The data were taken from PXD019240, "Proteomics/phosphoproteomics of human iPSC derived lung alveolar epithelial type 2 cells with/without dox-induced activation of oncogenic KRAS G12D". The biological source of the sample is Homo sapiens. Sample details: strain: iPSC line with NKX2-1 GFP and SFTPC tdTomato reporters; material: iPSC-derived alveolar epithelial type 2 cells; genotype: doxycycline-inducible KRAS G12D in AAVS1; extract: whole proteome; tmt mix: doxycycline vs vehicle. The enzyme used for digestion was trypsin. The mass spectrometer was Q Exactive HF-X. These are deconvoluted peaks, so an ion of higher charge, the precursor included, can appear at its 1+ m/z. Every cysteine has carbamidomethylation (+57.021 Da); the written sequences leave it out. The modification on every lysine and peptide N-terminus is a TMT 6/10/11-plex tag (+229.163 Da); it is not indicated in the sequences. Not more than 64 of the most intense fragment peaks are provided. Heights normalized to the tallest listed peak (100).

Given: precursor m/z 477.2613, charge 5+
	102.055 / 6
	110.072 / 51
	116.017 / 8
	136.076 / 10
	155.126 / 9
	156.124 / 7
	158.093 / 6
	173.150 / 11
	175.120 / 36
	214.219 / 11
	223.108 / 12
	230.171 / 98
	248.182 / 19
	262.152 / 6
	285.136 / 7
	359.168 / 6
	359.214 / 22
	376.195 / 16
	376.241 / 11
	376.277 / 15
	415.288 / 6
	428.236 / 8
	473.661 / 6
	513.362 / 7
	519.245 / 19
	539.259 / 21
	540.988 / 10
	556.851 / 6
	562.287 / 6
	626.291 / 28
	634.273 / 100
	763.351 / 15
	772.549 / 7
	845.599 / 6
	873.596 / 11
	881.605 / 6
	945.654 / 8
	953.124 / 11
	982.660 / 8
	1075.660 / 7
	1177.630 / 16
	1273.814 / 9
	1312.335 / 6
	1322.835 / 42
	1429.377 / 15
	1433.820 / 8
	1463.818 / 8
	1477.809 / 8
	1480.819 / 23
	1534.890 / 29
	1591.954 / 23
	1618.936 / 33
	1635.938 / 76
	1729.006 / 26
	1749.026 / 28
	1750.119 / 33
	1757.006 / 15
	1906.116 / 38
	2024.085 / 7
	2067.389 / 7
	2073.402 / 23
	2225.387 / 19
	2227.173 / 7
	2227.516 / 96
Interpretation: ECDITKGKHSYNSR (0.99)
PTMs: only the fixed ones
Molecular formula: C93[13C]12H171N26[15N]3O31S
Monoisotopic mass: 2381.2730 Da
Error: -1.2 ppm
Bond coverage: 12 of 13
Source protein: Peptidyl-prolyl cis-trans isomerase G (PPIG, Q13427)
Position in protein: 548-561
Taxon: Homo sapiens
Residues whose order the peaks leave open: G7-K8
Explained peaks:
	102.055 / 6 [Imm-E]
	110.072 / 51 [Imm-H]
	116.017 / 8 [?]
	136.076 / 10 [Imm-Y]
	155.126 / 9 [?]
	156.124 / 7 [?]
	158.093 / 6 [y1-NH3]
	173.150 / 11 [?]
	175.120 / 36 [y1]
	214.219 / 11 [?]
	223.108 / 12 [?]
	230.171 / 98 [cleaved tag]
	248.182 / 19 [?]
	262.152 / 6 [y2]
	285.136 / 7 [?]
	359.168 / 6 [y3-NH3]
	359.214 / 22 [b1]
	376.195 / 16 [y3]
	376.241 / 11 [?]
	376.277 / 15 [?]
	415.288 / 6 [KG internal]
	428.236 / 8 [?]
	473.661 / 6 [precursor-H2O^5]
	513.362 / 7 [?]
	519.245 / 19 [b2]
	539.259 / 21 [y4]
	540.988 / 10 [?]
	556.851 / 6 [?]
	562.287 / 6 [?]
	626.291 / 28 [y5]
	634.273 / 100 [b3]
	763.351 / 15 [y6]
	772.549 / 7 [KGK internal]
	845.599 / 6 [?]
	873.596 / 11 [TKGK internal]
	881.605 / 6 [?]
	945.654 / 8 [?]
	953.124 / 11 [?]
	982.660 / 8 [?]
	1075.660 / 7 [?]
	1177.630 / 16 [y8]
	1273.814 / 9 [?]
	1312.335 / 6 [?]
	1322.835 / 42 [?]
	1429.377 / 15 [?]
	1433.820 / 8 [?]
	1463.818 / 8 [?]
	1477.809 / 8 [?]
	1480.819 / 23 [?]
	1534.890 / 29 [y9]
	1591.954 / 23 [?]
	1618.936 / 33 [?]
	1635.938 / 76 [y10]
	1729.006 / 26 [a9]
	1749.026 / 28 [y11]
	1750.119 / 33 [?]
	1757.006 / 15 [b9]
	1906.116 / 38 [?]
	2024.085 / 7 [y13]
	2067.389 / 7 [?]
	2073.402 / 23 [?]
	2225.387 / 19 [?]
	2227.173 / 7 [?]
	2227.516 / 96 [?]